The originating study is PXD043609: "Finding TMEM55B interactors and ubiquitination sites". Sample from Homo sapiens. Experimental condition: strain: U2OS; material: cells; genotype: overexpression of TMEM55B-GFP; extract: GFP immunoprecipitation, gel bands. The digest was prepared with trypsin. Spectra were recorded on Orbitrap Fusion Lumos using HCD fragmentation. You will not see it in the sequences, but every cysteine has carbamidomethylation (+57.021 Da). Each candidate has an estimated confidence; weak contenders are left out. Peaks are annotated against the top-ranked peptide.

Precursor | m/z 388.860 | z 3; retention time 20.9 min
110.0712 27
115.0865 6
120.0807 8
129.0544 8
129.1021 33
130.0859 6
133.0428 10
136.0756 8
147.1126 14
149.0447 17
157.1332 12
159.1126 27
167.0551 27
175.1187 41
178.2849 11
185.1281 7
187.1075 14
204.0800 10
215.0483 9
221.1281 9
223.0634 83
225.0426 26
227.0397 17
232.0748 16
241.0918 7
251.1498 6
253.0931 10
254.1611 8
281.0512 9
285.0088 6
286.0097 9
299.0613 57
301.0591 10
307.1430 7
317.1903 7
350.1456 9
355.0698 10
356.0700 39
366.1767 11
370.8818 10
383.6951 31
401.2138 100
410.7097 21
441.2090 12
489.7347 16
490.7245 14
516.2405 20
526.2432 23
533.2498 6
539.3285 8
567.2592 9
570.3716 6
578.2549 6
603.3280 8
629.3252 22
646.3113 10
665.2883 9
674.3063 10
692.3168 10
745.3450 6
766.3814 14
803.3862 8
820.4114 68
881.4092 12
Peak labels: 110.0712 is imm(H); 159.1126 is a2; 175.1187 is y1; 187.1075 is b2; 350.1456 is internal-PDH; 366.1767 is internal-DHL; 383.6951 is y6^2; 401.2138 is y3; 441.2090 is y7^2; 489.7347 is y8^2; 516.2405 is y4; 533.2498 is y9^2; 578.2549 is internal-PDHLD; 629.3252 is y5; 766.3814 is y6; 881.4092 is y7
Sequences that fit: {"VSPDHLDPER": 0.99}
Modified residues: none; Chemical formula: C49H77N15O18; Backbone bonds with an ion: 8 of 9; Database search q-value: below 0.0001; Observed mass: 1163.558 Da; Order not shown by the fragments: P8-E9